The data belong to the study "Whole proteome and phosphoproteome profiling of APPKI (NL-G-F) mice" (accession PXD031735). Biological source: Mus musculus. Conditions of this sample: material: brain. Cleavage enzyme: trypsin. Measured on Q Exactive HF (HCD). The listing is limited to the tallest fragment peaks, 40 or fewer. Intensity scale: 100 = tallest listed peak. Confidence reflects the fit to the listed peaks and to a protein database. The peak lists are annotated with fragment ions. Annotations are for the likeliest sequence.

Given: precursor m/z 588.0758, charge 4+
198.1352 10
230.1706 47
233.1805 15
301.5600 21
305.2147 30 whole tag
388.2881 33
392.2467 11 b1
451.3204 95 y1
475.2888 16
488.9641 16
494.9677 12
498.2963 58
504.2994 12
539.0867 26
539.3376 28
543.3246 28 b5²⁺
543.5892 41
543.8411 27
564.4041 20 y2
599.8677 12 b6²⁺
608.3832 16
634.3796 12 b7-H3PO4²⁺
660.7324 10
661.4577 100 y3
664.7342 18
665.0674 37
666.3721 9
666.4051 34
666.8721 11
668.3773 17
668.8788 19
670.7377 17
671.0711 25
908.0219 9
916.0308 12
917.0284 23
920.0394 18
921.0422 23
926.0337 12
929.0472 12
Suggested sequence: (+304.21)-SSSSK(+304.21)LS(+79.97)RS(+79.97)PLK(+304.21)
Estimated confidence: highly likely, 95%
Modifications: a TMTpro tag on the N-terminus, a TMTpro tag on K5, phosphorylation on S7, phosphorylation on S9 and a TMTpro tag on K12 | Backbone bonds with an ion: 6 of 11 | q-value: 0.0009 | Measured neutral mass: 2348.274 Da | Residues whose order the peaks leave open: S2-K5, S7-S9